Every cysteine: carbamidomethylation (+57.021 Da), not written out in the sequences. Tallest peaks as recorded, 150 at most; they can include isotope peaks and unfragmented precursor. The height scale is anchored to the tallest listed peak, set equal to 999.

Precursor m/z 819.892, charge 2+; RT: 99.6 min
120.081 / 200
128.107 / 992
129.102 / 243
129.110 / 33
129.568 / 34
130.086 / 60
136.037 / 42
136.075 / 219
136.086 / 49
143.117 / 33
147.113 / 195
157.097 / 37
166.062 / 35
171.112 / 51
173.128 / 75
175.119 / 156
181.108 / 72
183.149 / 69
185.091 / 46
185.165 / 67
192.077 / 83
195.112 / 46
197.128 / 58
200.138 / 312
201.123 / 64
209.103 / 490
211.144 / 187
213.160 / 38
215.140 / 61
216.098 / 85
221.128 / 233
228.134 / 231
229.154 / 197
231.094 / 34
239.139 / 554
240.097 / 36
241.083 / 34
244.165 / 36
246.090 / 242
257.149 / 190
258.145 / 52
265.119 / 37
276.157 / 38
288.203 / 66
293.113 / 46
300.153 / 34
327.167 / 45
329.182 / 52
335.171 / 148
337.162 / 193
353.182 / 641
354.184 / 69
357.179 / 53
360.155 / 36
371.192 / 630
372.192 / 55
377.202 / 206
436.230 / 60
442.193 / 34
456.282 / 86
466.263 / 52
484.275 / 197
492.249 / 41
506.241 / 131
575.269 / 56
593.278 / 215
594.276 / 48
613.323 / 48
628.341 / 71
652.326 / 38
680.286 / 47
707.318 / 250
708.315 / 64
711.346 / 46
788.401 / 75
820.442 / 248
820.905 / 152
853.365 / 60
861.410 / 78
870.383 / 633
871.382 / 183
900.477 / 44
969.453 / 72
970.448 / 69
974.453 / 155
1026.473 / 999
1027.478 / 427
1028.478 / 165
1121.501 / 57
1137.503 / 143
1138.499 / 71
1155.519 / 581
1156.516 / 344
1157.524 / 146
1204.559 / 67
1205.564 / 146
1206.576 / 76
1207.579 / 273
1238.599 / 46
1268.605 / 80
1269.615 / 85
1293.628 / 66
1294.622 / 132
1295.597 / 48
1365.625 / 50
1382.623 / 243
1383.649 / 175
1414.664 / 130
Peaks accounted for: 147.113 y1, 276.157 y2, 377.202 y3, 506.241 y4, 593.278 y5, 707.318 y6, 870.383 y7, 969.453 y8, 1026.473 y9, 1155.519 y10, 1268.605 y11, 257.149 b2, 371.192 b3, 484.275 b4, 613.323 b5, 129.102 y1-H2O, 130.086 y1-NH3, 258.145 y2-H2O, 575.269 y5-H2O, 853.365 y7-NH3, 1137.503 y10-H2O, 1365.625 y12-NH3, 239.139 b2-H2O, 353.182 b3-H2O, 466.263 b4-H2O, 652.326 b6-H2O, 128.107 a1, 229.154 a2, 456.282 a4, 157.097 internal-GV, 200.138 internal-NL-CO, 216.098 internal-TN, 228.134 internal-NL, 300.153 internal-LEG, 329.182 internal-TNL, 357.179 internal-NLE, 136.075 immonium Y, 129.110 a1 13C, 354.184 b3-H2O 13C, 372.192 b3 13C, 594.276 y5 13C, 708.315 y6 13C, 871.382 y7 13C, 970.448 y8 13C, 1027.478 y9 13C, 1028.478 y9 13C2, 1138.499 y10-H2O 13C, 1156.516 y10 13C, 1157.524 y10 13C2, 1269.615 y11 13C
Match: (+42.01)-LTNLEGVYNSETEK [fairly high]
PTMs: acetylation on the N-terminus | Elemental formula: C70H111N17O28 | Calculated mass: 1637.7784 Da | Cleavages seen: 12 of 13 | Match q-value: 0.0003 | Protein match: Unconventional myosin-Va (Myo5a, Q99104) | Position in protein: 950-963 | Residues the ladder does not order: L1-T2

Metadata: This one is from Mus musculus. Sample conditions: material: whole brain lysate immunoprecipitate; treatment: control IgG IP; extract: gel plug in-gel tryptic digest. The digest was prepared with trypsin. Instrument: Q Exactive Plus (fragmentation by HCD).